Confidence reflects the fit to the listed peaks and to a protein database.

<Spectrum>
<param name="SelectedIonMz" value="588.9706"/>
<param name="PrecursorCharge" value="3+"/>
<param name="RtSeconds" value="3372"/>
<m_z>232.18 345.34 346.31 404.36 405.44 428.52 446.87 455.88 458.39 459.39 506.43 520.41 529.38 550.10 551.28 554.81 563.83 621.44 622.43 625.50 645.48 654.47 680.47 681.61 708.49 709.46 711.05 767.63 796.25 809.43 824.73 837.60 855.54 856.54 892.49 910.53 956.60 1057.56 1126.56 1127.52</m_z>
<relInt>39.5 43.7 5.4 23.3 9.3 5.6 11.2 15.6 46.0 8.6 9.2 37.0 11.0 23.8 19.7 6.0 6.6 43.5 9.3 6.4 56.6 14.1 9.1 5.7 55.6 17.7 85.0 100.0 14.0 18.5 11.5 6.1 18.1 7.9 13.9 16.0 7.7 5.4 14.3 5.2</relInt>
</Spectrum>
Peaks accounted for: 232.18 [y2], 345.34 [y3], 404.36 [b1], 428.52 [y7++], 455.88 [b5++], 458.39 [y4], 459.39 [y4 13C], 520.41 [b6-H2O++], 529.38 [b6++], 563.83 [b7-H2O++], 621.44 [y5], 622.43 [y5 13C], 645.48 [b8-H2O++], 654.47 [b8++], 680.47 [b3], 708.49 [y6], 709.46 [y6 13C], 711.05 [b9++], 767.63 [b10++], 796.25 [b11++], 809.43 [b4], 837.60 [y7-H2O], 855.54 [y7], 856.54 [y7 13C], 892.49 [b5-H2O], 910.53 [b5], 956.60 [y8], 1057.56 [b6], 1126.56 [b7-H2O], 1127.52 [b7-H2O 13C]
Sequence: [+304.2054]-VM[+15.9949]EETFSYLLGR
Conf.: 90%
Chemical formula: C72[13C]7H125N18[15N]O24S; Matched intensity: 87%; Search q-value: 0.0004; Observed mass: 1763.890 Da; Order not shown by the fragments: M2-E3

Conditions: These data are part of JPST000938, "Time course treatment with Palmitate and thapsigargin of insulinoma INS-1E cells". Source organism: Rattus rattus. Experimental condition: material: INS-1E insulinoma cells; strain: INS-1E. The protein sample was treated with trypsin for digestion. The measurements used LTQ Orbitrap Velos as the mass spectrometer and CID for fragmentation. Fragments were measured at unit resolution, so match them within 0.5 m/z.